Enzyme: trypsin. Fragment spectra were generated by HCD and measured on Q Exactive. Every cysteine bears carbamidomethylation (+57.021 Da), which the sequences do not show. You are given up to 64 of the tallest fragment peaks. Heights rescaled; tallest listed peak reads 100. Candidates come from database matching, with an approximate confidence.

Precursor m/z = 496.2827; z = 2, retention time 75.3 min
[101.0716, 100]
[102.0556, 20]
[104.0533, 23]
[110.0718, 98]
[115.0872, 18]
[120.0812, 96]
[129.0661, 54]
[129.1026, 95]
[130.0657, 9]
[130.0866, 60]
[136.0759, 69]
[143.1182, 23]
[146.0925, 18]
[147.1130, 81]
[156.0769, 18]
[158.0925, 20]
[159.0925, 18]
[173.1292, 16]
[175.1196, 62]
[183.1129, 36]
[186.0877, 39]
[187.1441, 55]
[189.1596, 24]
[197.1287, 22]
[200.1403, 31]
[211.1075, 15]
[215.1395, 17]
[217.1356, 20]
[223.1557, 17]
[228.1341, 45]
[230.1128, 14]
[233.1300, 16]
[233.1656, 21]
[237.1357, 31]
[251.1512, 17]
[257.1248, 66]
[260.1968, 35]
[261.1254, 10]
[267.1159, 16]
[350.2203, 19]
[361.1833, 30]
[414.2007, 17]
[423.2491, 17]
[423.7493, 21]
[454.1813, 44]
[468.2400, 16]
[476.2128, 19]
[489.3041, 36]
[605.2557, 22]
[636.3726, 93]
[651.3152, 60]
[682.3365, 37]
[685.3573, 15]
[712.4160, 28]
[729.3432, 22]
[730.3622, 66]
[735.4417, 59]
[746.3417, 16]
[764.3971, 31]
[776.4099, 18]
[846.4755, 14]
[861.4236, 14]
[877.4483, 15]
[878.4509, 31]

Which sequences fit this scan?
AGQVFTQLK
ID confidence: 99%

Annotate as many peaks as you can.
- 101.0716: a2+
- 120.0812: imm F
- 129.1026: y1-H2O+
- 636.3726: y5+
- 147.1130: y1+
- 257.1248: b3+
- 130.0866: y1-NH3+
- 735.4417: y6+
- 129.0661: b2+
- 489.3041: y4+
- 260.1968: y2+
- 423.2491: y7-H2O++
- 846.4755: y7-NH3+

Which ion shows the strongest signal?
What appears at m/z 101.0716 is a2+, namely the first 2 residues (AG), charge 1+, minus CO.

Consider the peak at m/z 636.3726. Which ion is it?
Peak m/z 636.3726 -> y5+: the last 5 residues (FTQLK), charge 1+.